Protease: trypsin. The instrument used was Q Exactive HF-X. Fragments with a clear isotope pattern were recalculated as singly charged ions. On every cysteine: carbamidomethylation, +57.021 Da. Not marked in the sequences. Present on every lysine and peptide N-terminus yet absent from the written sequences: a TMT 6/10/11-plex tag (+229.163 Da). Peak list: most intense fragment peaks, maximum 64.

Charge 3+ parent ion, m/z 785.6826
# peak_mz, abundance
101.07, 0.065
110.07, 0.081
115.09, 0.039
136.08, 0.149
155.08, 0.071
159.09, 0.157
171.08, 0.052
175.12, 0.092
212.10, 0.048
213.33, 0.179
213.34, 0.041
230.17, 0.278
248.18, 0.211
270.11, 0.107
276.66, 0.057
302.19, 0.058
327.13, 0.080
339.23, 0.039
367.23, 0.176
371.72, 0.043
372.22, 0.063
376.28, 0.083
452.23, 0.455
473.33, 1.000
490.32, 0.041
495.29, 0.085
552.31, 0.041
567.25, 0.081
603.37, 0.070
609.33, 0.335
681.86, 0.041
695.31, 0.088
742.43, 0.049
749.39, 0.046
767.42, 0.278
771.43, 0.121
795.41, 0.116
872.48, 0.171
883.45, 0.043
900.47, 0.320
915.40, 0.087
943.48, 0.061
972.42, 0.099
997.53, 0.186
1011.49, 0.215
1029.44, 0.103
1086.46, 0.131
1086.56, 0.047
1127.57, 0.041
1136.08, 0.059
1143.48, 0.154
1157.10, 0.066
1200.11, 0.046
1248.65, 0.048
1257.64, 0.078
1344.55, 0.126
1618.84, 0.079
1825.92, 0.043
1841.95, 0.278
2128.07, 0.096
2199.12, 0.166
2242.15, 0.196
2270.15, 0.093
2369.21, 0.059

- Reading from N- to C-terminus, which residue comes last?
  Arginine, written R.

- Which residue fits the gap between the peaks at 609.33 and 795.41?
  The separation is 186.08, consistent with tryptophan (W) at residue mass 186.08.

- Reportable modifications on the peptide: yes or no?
  The answer is no.

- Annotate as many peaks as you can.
  175.12 [y1+ +R], 452.23 [y4+ +GGY], 567.25 [y5+ +D], 695.31 [y6+ +Q], 915.40 [y8+ +GY], 972.42 [y9+ +G], 1029.44 [y10+ +G], 1086.46 [y11+ +G], 1143.48 [y12+ +G], 1344.55 [y15+ +GGS], 367.23 [b1+ +H], 495.29 [b2+ +Q], 552.31 [b3+ +G], 276.66 [b3++], 609.33 [b4+ +G], 795.41 [b5+ +W], 1011.49 [b7+ +TD], 339.23 [a1+], 767.42 [a5+], 101.07 [Q immonium], 110.07 [H immonium], 136.08 [Y immonium], 159.09 [W immonium], 230.17 [tag ion]

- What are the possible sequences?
  HQGGWTDGGSGGGGGYQDGGYR
ID confidence: 99%

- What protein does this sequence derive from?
  Protein FAM98A (FAM98A, Q8NCA5), residues 379 to 400.

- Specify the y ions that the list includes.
  y1, y4, y5, y6, y8, y9, y10, y11, y12 and y15.